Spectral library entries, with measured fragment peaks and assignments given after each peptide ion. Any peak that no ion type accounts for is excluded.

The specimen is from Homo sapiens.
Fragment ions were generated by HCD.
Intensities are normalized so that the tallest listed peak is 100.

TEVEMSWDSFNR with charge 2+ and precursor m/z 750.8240
(201.124) 11 "int(EV-CO)", (203.102) 30 "a_2+", (229.118) 15 "int(EV)", (231.097) 100 "b_2+", (289.163) 9 "y_2+", (330.166) 33 "b_3+", (436.234) 7 "y_3+", (441.203) 6 "b_4-H2O+"
(459.209) 35 "b_4+", (523.261) 23 "y_4+", (572.242) 9 "b_5-H2O+", (590.252) 10 "b_5+", (635.779) 16 "y_10++", (638.287) 35 "y_5+", (677.286) 6 "b_6+", (824.367) 46 "y_6+"
(911.400) 88 "y_7+", (1042.440) 66 "y_8+", (1171.482) 72 "y_9+", (1270.552) 44 "y_10+"
Confidence in the match: 99%